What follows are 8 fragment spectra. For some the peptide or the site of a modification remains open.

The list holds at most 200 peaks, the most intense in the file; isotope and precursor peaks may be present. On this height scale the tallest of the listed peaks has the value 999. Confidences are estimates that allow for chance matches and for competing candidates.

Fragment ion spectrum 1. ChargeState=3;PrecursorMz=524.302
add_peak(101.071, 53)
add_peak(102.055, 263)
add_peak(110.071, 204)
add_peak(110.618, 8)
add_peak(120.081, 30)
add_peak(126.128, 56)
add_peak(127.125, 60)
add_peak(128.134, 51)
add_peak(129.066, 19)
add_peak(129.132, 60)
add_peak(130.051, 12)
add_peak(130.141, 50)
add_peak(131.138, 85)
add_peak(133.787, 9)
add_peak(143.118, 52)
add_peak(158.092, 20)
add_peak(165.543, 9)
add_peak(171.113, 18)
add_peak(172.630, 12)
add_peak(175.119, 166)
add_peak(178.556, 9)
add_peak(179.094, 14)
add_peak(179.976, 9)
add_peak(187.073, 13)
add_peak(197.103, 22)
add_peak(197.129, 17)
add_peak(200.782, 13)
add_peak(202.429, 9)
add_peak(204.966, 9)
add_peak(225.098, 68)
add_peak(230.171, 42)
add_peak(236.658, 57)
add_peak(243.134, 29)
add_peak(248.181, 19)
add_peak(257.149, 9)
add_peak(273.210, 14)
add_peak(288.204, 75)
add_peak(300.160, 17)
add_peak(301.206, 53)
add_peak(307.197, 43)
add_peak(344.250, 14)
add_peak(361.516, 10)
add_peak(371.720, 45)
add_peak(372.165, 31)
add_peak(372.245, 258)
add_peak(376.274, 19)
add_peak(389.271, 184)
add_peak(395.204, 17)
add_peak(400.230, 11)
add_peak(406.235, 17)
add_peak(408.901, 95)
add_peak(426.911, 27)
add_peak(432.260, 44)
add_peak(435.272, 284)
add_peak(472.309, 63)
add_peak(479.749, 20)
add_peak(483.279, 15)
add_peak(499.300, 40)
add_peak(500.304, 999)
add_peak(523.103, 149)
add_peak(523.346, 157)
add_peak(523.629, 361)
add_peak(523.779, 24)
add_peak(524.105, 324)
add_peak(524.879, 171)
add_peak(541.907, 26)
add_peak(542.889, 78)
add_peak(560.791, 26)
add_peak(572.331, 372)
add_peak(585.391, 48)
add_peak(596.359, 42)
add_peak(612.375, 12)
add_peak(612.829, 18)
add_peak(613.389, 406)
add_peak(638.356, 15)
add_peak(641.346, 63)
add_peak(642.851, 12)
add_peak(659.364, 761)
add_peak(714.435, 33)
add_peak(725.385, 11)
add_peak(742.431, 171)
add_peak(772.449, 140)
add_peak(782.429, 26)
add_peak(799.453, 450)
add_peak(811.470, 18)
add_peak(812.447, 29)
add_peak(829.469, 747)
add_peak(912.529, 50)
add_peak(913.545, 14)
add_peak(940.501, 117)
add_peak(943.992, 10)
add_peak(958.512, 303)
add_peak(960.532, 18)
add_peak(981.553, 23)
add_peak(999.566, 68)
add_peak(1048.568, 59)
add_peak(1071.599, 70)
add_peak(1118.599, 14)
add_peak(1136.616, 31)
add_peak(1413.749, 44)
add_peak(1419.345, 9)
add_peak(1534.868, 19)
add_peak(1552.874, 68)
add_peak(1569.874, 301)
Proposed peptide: no peptide assigned

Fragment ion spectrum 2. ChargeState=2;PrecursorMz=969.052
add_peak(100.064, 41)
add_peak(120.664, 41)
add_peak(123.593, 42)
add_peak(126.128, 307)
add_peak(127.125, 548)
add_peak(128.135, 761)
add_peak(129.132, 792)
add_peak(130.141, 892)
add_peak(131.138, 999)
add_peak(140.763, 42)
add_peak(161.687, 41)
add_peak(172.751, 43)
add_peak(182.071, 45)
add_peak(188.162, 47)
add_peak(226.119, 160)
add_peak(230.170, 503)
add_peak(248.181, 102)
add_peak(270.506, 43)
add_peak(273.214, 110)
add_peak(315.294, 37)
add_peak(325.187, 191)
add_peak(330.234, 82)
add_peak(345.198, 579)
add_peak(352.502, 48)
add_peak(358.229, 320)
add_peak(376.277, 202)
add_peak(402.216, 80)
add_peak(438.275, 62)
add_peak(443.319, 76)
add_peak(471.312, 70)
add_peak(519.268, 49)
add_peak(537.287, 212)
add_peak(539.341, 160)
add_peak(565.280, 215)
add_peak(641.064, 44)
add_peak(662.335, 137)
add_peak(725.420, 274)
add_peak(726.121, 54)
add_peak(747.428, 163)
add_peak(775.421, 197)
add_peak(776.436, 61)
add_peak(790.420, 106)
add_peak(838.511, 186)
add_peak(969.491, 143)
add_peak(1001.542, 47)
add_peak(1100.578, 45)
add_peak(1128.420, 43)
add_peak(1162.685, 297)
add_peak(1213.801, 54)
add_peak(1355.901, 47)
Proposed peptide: unidentified

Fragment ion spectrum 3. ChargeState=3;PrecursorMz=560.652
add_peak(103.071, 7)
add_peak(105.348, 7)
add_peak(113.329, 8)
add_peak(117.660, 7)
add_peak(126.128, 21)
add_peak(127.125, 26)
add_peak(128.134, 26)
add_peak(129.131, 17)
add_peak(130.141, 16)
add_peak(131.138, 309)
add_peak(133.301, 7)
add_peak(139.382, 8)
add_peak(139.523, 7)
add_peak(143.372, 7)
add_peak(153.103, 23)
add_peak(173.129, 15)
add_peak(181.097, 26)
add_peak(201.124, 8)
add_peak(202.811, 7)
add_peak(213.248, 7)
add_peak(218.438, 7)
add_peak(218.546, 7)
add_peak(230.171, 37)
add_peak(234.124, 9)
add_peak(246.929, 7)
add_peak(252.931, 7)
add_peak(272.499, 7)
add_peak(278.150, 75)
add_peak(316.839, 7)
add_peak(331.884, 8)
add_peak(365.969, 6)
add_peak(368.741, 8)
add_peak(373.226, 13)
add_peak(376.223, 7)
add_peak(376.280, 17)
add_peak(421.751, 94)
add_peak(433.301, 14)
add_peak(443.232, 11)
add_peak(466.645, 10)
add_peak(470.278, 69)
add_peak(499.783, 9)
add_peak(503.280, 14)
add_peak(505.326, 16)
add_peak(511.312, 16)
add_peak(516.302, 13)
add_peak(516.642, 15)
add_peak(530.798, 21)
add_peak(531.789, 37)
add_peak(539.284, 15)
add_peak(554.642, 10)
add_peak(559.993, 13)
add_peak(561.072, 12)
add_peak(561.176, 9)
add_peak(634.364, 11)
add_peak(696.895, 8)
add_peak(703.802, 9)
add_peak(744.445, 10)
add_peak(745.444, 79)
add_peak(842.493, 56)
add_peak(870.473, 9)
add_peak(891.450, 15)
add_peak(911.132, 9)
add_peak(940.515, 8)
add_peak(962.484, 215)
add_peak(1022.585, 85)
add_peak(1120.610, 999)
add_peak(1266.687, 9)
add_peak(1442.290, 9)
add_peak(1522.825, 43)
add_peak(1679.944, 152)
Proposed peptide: no peptide assigned

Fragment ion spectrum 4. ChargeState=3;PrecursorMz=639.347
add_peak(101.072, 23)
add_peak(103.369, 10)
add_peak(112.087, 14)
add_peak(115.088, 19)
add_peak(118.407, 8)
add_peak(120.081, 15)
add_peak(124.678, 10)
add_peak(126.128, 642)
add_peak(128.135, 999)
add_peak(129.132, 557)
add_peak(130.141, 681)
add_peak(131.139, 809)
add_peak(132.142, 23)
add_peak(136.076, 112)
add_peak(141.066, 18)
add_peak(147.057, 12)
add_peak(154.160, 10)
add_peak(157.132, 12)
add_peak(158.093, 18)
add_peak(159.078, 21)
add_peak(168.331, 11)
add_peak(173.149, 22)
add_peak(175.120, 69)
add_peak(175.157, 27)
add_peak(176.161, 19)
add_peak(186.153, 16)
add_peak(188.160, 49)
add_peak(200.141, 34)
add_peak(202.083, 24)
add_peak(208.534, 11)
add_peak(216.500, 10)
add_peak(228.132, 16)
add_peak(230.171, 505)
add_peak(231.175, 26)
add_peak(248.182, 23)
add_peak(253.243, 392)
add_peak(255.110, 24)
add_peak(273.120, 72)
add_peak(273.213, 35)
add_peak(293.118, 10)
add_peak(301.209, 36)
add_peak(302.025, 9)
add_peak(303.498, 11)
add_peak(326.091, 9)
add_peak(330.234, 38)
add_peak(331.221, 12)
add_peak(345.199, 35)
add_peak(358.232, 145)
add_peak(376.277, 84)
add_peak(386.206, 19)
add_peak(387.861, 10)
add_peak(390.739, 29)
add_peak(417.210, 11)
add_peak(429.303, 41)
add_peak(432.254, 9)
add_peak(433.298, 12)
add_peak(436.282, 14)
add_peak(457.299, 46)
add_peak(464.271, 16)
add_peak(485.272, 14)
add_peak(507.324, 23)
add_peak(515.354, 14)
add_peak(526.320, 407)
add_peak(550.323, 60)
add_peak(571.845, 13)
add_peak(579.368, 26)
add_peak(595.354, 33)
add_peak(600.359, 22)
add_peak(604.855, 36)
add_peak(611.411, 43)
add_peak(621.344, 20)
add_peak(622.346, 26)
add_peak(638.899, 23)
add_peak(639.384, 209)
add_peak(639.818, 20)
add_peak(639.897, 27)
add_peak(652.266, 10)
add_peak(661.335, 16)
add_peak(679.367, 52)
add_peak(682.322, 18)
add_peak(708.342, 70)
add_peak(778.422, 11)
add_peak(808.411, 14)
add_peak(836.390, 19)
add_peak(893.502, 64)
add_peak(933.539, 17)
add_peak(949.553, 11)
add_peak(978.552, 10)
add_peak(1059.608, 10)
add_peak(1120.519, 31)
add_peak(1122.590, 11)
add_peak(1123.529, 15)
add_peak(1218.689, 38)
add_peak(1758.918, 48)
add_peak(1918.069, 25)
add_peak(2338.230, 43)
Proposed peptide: [+229.1629]-AYEDQNYSALK[+229.1629]R - uncertain
Fragment matches:
- 128.135: reporter ion
- 131.139: reporter ion
- 130.141: reporter ion
- 126.128: reporter ion
- 129.132: reporter ion
- 230.171: intact tag
- 136.076: immonium Y
- 708.342: b4
- 175.120: y1
- 301.209: b1
- 604.855: y8^2
- 273.213: a1
- 231.175: intact tag 13C
- 132.142: reporter ion 13C
- 101.072: immonium Q
- 836.390: b5
- 158.093: y1-17
- 464.271: b2
- 515.354: y2-17
- 112.087: immonium R-17
- 808.411: y11^2
- 436.282: a2
- 949.553: y6-17

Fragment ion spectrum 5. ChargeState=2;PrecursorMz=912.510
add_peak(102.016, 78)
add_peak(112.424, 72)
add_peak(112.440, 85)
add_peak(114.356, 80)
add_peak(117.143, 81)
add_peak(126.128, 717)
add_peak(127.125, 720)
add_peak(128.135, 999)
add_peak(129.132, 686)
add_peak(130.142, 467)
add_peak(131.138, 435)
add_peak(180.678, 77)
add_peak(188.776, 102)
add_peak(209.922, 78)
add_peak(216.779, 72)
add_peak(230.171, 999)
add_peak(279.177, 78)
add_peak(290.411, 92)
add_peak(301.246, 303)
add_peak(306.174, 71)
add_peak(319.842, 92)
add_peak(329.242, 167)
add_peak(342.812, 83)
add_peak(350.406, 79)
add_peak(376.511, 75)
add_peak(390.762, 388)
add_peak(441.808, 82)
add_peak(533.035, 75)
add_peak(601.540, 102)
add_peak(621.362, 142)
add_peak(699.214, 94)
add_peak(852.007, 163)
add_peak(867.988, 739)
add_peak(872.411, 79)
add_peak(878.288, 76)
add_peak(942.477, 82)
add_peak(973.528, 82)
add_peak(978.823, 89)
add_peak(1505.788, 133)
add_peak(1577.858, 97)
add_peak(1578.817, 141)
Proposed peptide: no reliable match

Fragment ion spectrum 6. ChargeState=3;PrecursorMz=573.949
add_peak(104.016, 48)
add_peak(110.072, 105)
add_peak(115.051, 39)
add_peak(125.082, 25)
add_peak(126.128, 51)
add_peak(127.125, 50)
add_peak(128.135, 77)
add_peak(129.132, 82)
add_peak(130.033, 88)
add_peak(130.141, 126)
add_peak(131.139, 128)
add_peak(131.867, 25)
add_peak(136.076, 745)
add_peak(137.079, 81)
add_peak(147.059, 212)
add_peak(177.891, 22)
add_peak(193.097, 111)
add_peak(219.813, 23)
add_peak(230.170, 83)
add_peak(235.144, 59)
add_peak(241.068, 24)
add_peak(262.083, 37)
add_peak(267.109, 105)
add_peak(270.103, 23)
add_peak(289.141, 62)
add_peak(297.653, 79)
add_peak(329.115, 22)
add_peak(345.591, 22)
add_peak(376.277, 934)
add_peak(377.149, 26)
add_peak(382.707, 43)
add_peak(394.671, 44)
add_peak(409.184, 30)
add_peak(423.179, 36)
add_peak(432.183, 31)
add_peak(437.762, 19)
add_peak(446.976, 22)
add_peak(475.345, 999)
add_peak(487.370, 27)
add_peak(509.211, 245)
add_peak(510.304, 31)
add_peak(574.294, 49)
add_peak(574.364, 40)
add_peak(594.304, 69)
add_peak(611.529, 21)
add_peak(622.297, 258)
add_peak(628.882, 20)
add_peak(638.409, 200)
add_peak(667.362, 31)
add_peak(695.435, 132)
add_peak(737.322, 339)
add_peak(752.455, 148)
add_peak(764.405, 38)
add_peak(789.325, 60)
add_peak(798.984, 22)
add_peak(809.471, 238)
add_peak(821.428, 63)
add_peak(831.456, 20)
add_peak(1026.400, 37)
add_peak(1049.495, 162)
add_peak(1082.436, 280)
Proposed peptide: none found

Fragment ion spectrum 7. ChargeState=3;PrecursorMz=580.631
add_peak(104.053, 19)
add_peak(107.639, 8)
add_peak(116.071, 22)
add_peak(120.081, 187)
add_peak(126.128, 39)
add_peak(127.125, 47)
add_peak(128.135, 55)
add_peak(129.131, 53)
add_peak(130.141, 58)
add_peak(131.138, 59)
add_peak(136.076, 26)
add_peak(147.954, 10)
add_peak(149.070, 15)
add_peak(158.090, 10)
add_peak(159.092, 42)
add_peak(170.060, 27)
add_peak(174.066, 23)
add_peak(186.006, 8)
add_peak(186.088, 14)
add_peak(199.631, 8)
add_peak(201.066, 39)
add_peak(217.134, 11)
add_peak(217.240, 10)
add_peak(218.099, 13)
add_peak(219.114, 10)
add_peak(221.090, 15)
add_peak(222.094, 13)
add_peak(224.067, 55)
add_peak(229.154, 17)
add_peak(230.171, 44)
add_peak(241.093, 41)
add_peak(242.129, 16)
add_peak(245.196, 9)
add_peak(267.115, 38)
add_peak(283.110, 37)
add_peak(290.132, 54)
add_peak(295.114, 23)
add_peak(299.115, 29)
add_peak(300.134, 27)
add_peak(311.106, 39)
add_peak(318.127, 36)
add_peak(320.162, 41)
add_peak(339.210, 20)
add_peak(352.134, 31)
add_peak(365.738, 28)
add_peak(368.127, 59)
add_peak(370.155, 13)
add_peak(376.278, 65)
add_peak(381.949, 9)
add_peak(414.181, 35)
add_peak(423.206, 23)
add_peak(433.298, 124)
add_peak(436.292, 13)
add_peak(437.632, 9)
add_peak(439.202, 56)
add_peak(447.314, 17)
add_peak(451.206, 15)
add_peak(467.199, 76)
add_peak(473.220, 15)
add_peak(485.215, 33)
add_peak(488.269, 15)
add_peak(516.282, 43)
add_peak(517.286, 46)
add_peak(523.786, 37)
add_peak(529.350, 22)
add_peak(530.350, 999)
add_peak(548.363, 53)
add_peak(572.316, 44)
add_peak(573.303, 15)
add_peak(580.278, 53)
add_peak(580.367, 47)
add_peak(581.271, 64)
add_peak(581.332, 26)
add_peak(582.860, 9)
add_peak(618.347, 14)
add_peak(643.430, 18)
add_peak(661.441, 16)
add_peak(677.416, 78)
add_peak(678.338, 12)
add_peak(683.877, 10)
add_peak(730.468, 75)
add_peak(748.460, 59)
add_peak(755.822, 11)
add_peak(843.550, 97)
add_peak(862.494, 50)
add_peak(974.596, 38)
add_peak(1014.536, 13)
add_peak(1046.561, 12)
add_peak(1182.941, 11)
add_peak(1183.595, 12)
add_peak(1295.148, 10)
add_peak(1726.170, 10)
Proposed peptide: unassigned

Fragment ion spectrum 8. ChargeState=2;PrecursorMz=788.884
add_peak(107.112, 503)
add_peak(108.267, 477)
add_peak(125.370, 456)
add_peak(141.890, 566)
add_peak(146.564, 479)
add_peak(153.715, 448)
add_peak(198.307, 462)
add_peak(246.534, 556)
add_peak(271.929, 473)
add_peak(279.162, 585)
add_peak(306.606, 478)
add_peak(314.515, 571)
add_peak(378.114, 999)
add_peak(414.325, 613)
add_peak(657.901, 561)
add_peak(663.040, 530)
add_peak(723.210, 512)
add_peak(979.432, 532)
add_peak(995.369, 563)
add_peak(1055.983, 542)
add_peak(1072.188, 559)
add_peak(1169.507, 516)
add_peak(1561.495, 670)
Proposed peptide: unknown

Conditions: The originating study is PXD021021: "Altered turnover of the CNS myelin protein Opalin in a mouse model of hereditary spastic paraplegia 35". The origin of the sample is Mus musculus. Myelin purified from brain by sucrose gradient; acetone precipitation, DTT reduction, acrylamide alkylation, trypsin digestion, TMTsixplex labelling, OFFGEL fractionation (12 fractions), StageTip desalting; Easy-nLC C18 60 min gradient, Orbitrap Velos HCD top10. Digested with trypsin. For these measurements the instrument was LTQ Orbitrap Velos. The software merged each recognised isotope cluster into one peak at charge 1.